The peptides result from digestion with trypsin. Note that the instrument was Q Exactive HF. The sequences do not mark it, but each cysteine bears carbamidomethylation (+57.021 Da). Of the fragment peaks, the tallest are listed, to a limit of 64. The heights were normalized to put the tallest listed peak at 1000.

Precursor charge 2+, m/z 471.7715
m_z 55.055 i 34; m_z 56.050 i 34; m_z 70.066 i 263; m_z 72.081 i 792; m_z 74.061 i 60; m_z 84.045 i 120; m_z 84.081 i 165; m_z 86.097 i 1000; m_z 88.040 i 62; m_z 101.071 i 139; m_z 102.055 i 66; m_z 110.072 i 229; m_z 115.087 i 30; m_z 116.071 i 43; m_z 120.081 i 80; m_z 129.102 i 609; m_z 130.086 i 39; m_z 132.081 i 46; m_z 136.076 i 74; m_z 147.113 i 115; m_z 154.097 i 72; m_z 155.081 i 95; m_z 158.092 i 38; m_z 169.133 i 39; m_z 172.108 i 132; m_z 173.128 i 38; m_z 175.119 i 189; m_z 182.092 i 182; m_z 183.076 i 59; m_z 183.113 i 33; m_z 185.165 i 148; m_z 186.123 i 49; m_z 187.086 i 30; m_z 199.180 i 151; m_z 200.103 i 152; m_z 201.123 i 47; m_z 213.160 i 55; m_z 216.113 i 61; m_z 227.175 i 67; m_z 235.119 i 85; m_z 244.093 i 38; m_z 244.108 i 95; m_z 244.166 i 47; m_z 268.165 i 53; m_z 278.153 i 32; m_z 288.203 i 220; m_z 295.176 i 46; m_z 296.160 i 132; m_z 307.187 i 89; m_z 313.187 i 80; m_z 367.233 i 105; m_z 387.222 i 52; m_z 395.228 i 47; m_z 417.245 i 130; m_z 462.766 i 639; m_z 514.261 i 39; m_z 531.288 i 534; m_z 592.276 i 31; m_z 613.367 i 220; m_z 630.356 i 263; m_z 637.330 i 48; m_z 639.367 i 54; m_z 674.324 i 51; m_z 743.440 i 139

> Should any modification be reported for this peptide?
No.

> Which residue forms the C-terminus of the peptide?
It is arginine (R).

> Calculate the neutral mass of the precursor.
Neutral mass = 2 × (m/z − 1.00728) = 941.528 Da.

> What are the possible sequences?
QALVNEIR
Match probability: 99%

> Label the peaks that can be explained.
86.10 -> immonium L/I | 72.08 -> immonium V | 462.77 -> parent-H2O++ | 531.29 -> y4 | 630.36 -> y5 | 288.20 -> y2 | 175.12 -> y1 | 182.09 -> b2-H2O | 200.10 -> b2 | 185.17 -> int LV-CO | 743.44 -> y6 | 101.07 -> a1 | 172.11 -> a2 | 296.16 -> b3-NH3 | 417.25 -> y3 | 84.05 -> immonium E-H2O | 313.19 -> b3 | 102.06 -> immonium E | 183.08 -> b2-NH3 | 213.16 -> int LV | 637.33 -> b6-H2O | 395.23 -> b4-NH3 | 295.18 -> b3-H2O | 514.26 -> y4-NH3 | 158.09 -> y1-NH3 | 244.09 -> int NE

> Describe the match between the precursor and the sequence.
The computed m/z is 471.7720; the error is therefore -1.0 ppm.

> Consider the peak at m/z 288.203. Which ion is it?
Ion y2 is the peak at m/z 288.203: the last 2 residues (IR), charge 1+.

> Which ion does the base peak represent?
mz=86.097; ion=immonium L/I; description=the immonium ion of leucine or isoleucine

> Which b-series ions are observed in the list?
b2 and b3.